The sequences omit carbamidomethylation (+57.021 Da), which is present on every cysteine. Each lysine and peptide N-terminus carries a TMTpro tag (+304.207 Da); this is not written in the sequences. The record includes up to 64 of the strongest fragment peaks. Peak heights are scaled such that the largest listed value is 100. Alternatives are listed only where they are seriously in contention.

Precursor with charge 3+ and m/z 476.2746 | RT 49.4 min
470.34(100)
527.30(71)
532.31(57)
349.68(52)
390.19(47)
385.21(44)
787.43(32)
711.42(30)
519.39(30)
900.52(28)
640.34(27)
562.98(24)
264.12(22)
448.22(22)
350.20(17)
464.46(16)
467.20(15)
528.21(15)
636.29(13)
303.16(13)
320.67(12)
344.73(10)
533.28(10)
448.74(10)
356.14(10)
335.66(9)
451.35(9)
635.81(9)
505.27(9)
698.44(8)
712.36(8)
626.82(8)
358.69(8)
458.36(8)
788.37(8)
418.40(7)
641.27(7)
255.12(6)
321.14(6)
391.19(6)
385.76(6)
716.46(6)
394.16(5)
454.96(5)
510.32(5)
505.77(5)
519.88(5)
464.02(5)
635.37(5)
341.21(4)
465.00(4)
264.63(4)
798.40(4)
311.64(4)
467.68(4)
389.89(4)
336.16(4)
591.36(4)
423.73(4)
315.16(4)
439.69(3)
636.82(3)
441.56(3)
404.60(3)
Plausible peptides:
  LNPSALHSGAR	almost certain, 99%
Molecular formula: C55[13C]7H104N18[15N]2O18; Share of listed intensity explained: 71%; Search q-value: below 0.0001; From protein: Uncharacterized protein (KY5_4213, A0A291QBZ8); Taxon: Streptomyces formicae; Order not shown by the fragments: none
Matched peaks:
264.12,y5^2
303.16,y3
320.67,y6^2
356.14,y7^2
385.21,b5-H2O^2
390.19,y4
391.19,y4 13C
418.40,b1
448.22,y9^2
470.34,precursor-H2O^3
505.27,y10^2
519.39,b7^2
527.30,y5
528.21,y5 13C
532.31,b2
533.28,b2 13C
562.98,b8^2
591.36,b9^2
626.82,b10^2
640.34,y6
641.27,y6 13C
698.44,b4-H2O
711.42,y7
712.36,y7 13C
716.46,b4
787.43,b5
788.37,b5 13C
798.40,y8
900.52,b6

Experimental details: Sample origin: Streptomyces formicae. Conditions of this sample: material: whole-cell biomass; medium: SFM agar; time: 5 days growth. The sample was digested using trypsin. Fragmentation was carried out by CID, with Orbitrap Eclipse as the instrument. Fragment m/z values are accurate only to about 0.5.